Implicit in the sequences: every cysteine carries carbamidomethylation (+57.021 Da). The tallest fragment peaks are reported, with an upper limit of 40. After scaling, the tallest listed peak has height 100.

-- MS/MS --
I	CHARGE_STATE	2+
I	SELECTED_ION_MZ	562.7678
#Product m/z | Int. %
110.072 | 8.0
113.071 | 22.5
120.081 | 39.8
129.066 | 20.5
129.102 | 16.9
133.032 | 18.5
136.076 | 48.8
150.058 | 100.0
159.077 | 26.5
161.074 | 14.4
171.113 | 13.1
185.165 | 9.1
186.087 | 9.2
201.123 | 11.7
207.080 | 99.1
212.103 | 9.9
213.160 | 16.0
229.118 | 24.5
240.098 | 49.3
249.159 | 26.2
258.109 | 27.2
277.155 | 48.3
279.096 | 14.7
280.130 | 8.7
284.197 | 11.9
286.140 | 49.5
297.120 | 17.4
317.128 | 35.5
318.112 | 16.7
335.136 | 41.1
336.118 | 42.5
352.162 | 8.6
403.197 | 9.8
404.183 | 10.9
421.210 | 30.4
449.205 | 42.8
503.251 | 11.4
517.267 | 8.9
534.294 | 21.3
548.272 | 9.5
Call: LGDYLVEQGM
Probability: 99%
Modified residues: none; Precursor error: -0.8 ppm; Matched intensity: 49%; Cleavages seen: 6 of 9; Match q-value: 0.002; Precursor neutral mass: 1123.521 Da; Order not shown by the fragments: L1-G2, L5-E7
Fragment matches: 150.058 [y1], 207.080 [y2], 335.136 [y3], 171.113 [b2], 286.140 [b3], 449.205 [b4], 317.128 [y3-H2O], 318.112 [y3-NH3], 421.210 [a4], 336.118 [int(GDY)], 136.076 [immonium Y]

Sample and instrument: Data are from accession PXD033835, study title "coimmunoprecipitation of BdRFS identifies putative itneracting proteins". The analysed material came from Brachypodium distachyon. The digesting enzyme was trypsin. The experiment used Q Exactive HF as its mass spectrometer. Fragment m/z values are singly charged equivalents where a charge could be assigned, and as recorded otherwise.